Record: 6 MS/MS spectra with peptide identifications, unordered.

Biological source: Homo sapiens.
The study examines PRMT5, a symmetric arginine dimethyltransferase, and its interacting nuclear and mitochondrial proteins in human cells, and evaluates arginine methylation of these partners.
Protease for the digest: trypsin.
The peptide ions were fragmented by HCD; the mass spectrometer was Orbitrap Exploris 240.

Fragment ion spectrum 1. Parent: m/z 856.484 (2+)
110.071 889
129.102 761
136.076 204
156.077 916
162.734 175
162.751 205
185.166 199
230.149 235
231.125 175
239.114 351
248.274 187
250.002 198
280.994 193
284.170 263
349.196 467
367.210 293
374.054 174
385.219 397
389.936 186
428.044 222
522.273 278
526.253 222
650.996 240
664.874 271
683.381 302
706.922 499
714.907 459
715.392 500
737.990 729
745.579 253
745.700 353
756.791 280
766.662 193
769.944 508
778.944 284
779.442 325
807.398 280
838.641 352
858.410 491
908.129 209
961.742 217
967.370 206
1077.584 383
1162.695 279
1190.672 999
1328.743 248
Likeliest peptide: GQDIRIPTPVIHTKH
Posterior probability: 90%
Modifications: none
Formula: C76H126N24O21
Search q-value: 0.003
Order not fixed by the main ion series: G1-I6, P7-V10
Marked peaks: 110.071 [immonium H] | 156.077 [y1] | 284.170 [y2] | 367.210 [y3-H2O] | 385.219 [y3] | 522.273 [y4] | 683.381 [b6] | 714.907 [b13^2] | 769.944 [b14-H2O^2] | 778.944 [b14^2] | 779.442 [b14^2 isotope] | 1077.584 [b10] | 1190.672 [b11]

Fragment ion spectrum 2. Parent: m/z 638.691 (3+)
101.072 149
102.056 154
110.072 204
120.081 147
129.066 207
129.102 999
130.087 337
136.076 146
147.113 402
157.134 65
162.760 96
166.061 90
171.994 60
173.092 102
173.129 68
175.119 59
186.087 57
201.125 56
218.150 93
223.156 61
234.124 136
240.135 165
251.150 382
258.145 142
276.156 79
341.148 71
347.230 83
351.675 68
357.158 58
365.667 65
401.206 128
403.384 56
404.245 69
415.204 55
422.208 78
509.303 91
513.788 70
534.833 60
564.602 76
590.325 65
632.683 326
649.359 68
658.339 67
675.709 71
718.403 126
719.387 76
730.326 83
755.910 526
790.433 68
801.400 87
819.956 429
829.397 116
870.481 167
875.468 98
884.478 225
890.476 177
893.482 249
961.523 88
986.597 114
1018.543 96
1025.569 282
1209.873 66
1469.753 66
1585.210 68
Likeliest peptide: IGRNEC[Carbamidomethyl]VVVIRVDKEK
Posterior probability: 90%
Modifications: carbamidomethylation on C6
Formula: C81H144N26O25S
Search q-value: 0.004
Order not fixed by the main ion series: I1-C6, V9-D13
Marked peaks: 102.056 [immonium E] | 129.102 [y1-H2O] | 130.087 [y1-NH3] | 147.113 [y1] | 258.145 [y2-H2O] | 276.156 [y2] | 357.158 [b6-NH3^2] | 365.667 [b6^2] | 404.245 [y3] | 415.204 [b7^2] | 534.833 [y9-NH3^2] | 632.683 [p-H2O^3] | 730.326 [b6] | 755.910 [b13^2] | 801.400 [a7] | 819.956 [b14^2] | 829.397 [b7] | 875.468 [b15-H2O^2] | 884.478 [b15^2] | 986.597 [y8]

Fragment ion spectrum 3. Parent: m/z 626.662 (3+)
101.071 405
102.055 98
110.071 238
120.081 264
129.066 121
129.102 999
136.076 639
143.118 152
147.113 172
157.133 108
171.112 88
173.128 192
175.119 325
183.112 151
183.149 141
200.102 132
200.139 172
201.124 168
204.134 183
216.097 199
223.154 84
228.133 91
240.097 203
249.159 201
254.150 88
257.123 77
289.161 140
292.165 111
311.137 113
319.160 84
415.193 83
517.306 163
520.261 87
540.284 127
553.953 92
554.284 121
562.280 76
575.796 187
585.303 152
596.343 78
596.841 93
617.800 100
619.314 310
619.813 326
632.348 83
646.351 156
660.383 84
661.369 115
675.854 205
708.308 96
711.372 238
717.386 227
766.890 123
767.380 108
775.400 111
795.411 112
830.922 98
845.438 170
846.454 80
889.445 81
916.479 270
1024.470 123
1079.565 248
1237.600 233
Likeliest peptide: ISQQALSAYAQAEKVDR
Posterior probability: 99%
Modifications: none
Formula: C80H132N24O28
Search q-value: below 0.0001
Order not fixed by the main ion series: I1-S2, K14-D16
Marked peaks: 101.071 [immonium Q] | 102.055 [immonium E] | 136.076 [immonium Y] | 173.128 [a2] | 175.119 [y1] | 183.112 [b2-H2O] | 201.124 [b2] | 415.193 [internal SQQA] | 517.306 [y4] | 540.284 [y9^2] | 575.796 [y10^2] | 619.314 [y11^2] | 619.813 [y11^2 isotope] | 646.351 [y5] | 675.854 [y12^2] | 711.372 [y13^2] | 717.386 [y6] | 766.890 [y14-NH3^2] | 775.400 [y14^2] | 830.922 [y15-NH3^2] | 845.438 [y7] | 916.479 [y8] | 1079.565 [y9] | 1237.600 [y11]

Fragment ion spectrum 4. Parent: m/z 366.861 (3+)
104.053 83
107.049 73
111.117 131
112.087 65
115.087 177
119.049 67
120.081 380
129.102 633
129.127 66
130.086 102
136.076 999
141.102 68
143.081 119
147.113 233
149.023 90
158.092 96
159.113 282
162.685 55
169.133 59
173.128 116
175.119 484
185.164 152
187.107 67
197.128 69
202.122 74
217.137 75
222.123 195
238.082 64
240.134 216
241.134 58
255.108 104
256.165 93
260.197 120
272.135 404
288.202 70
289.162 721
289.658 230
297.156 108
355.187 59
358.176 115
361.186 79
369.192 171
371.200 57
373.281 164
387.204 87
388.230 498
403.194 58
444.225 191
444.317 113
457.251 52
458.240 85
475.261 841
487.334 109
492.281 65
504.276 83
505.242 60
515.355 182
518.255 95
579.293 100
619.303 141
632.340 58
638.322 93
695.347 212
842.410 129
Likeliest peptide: QKFGYSVNR
Posterior probability: 99%
Modifications: none
Formula: C49H75N15O14
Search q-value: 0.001
Order not fixed by the main ion series: Q1-K2
Marked peaks: 112.087 [immonium R-NH3] | 120.081 [b2-H2O^2] | 136.076 [immonium Y] | 158.092 [y1-NH3] | 159.113 [internal SV-CO] | 175.119 [y1] | 187.107 [internal SV] | 222.123 [b4-H2O^2] | 240.134 [b2-NH3] | 272.135 [y2-NH3] | 289.162 [y2] | 361.186 [p-NH3^3] | 371.200 [y3-NH3] | 387.204 [b3-NH3] | 388.230 [y3] | 444.225 [b4-NH3] | 457.251 [y4-H2O] | 458.240 [y4-NH3] | 475.261 [y4] | 638.322 [y5] | 695.347 [y6] | 842.410 [y7]

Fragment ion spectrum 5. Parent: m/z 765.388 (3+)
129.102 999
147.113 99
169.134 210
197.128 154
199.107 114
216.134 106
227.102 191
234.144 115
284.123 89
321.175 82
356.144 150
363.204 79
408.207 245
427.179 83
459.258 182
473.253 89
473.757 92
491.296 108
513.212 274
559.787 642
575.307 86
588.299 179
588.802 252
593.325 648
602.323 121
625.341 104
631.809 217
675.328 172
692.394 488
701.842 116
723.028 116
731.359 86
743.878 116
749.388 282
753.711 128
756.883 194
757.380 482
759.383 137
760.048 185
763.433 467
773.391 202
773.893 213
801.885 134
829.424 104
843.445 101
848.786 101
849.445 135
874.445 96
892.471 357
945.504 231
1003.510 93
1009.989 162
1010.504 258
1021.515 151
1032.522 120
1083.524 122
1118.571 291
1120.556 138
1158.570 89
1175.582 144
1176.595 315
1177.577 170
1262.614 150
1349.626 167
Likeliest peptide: KFSKEEPVSSGPEEAVGKSSSK
Posterior probability: 99%
Modifications: none
Formula: C98H160N26O37
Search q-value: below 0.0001
Order not fixed by the main ion series: P7-V8, G17-K18
Marked peaks: 129.102 [y1-H2O] | 147.113 [y1] | 169.134 [internal PV-CO] | 197.128 [internal PV] | 199.107 [internal EP-CO] | 216.134 [y2-H2O] | 227.102 [internal EP] | 234.144 [y2] | 284.123 [internal GPE] | 321.175 [y3] | 356.144 [internal EEP] | 363.204 [b3] | 408.207 [y4] | 427.179 [internal PEEA] | 473.253 [b8^2] | 473.757 [b8^2 isotope] | 491.296 [b4] | 559.787 [y11^2] | 575.307 [y6-H2O] | 588.299 [y12^2] | 588.802 [b11^2] | 593.325 [y6] | 602.323 [b5-H2O] | 631.809 [y13^2] | 675.328 [y14^2] | 692.394 [y7] | 701.842 [b13^2] | 731.359 [b6-H2O] | 749.388 [b6] | 759.383 [p-H2O^3] | 763.433 [y8] | 773.391 [y16^2] | 773.893 [y16^2 isotope] | 801.885 [b15^2] | 829.424 [b7-NH3] | 892.471 [y9] | 945.504 [b8] | 1003.510 [y10-H2O] | 1009.989 [y20^2] | 1021.515 [y10] | 1032.522 [b9] | 1083.524 [y21^2] | 1118.571 [y11] | 1158.570 [b11-H2O] | 1175.582 [y12] | 1176.595 [b11] | 1262.614 [y13]

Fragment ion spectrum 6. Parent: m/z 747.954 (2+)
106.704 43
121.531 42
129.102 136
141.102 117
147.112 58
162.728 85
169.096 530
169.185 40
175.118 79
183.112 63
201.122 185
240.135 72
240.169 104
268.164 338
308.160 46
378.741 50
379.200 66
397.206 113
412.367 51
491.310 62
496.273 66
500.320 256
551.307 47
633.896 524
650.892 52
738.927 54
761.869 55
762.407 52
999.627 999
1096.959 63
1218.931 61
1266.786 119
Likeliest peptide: EVPAVPETLKKKR
Posterior probability: 90%
Modifications: none
Formula: C67H119N19O19
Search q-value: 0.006
Order not fixed by the main ion series: E1-V2, P3-A4, P6-K12
Marked peaks: 141.102 [internal PA-CO] | 169.096 [internal PA] | 175.118 [y1] | 201.122 [a2] | 268.164 [internal VPA] | 308.160 [b3-H2O] | 379.200 [b4-H2O] | 397.206 [b4] | 491.310 [y8-H2O^2] | 496.273 [b5] | 500.320 [y8^2] | 633.896 [y11^2] | 999.627 [y8] | 1266.786 [y11]